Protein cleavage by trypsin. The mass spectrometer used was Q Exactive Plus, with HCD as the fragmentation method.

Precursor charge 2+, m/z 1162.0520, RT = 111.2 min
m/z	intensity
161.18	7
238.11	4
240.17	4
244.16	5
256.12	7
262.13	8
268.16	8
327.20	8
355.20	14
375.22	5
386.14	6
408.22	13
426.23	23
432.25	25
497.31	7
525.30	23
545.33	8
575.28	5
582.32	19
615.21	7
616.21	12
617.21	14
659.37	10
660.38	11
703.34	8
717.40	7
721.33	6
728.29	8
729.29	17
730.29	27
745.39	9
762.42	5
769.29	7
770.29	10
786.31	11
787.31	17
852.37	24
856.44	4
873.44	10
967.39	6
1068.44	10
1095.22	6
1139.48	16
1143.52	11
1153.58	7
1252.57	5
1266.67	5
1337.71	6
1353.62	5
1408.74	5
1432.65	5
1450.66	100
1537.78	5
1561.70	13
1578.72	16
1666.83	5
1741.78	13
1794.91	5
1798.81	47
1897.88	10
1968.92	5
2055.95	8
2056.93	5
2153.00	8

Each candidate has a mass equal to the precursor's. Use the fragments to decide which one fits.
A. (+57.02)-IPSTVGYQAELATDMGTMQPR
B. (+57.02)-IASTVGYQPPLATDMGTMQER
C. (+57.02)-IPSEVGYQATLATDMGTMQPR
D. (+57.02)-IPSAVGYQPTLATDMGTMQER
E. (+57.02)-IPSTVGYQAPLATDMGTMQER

D, sequence (+57.02)-IPSAVGYQPTLATDMGTMQER. The b and y ions that match come to 4 for A, 7 for B, 4 for C, 21 for D and 10 for E.

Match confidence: 85%
Assigned peaks:
1450.66: y13
1798.81: y16
852.37: y7
525.30: b5
426.23: b4
582.32: b6
1578.72: y14
1139.48: y10
355.20: b3
408.22: b4-H2O
1561.70: y14-NH3
1741.78: y15
1068.44: y9
1897.88: y17
873.44: b8
745.39: b7
2055.95: y19
2153.00: y20
327.20: a3
497.31: a5
717.40: a7
721.33: y6
967.39: y8
1252.57: y11
575.28: int(PSAVGY)
1353.62: y12
1432.65: y13-H2O
1968.92: y18